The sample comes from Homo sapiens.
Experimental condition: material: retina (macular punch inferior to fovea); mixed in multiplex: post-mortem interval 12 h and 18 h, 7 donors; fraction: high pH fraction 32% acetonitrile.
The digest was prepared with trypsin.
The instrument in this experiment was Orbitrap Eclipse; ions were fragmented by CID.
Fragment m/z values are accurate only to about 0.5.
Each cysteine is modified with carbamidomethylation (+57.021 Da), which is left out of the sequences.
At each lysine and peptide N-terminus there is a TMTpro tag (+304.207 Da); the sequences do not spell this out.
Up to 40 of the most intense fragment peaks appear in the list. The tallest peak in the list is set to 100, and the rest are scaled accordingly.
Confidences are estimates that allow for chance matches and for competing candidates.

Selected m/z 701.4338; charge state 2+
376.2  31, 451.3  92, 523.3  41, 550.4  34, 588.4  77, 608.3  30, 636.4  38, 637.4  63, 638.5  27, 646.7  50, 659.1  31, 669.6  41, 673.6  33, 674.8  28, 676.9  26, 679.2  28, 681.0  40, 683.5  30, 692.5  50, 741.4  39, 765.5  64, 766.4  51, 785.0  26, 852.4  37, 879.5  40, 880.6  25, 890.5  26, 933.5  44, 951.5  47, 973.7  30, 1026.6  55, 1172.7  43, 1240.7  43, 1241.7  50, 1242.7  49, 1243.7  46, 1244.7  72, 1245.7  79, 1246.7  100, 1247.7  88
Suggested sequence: AFLESVK
Confidence in the match: confident
Mods: only the fixed ones | Precursor mass error: +0.4 ppm | Intensity explained: 42% | From protein: Peripherin-2 (PRPH2, P23942) | Position in protein: 318-324 | Organism: Homo sapiens
Labelled peaks:
376.2  31 b1, 451.3  92 y1, 523.3  41 b2, 550.4  34 y2, 588.4  77 ?, 608.3  30 a3, 636.4  38 b3, 637.4  63 y3, 638.5  27 y3 iso1, 646.7  50 ?, 659.1  31 ?, 669.6  41 ?, 673.6  33 ?, 674.8  28 ?, 676.9  26 ?, 679.2  28 ?, 681.0  40 ?, 683.5  30 ?, 692.5  50 parent-H2O++, 741.4  39 ?, 765.5  64 b4, 766.4  51 y4, 785.0  26 ?, 852.4  37 b5, 879.5  40 y5, 880.6  25 y5 iso1, 890.5  26 ?, 933.5  44 b6-H2O, 951.5  47 b6, 973.7  30 ?, 1026.6  55 y6, 1172.7  43 ?, 1240.7  43 ?, 1241.7  50 ?, 1242.7  49 ?, 1243.7  46 ?, 1244.7  72 ?, 1245.7  79 ?, 1246.7  100 ?, 1247.7  88 ?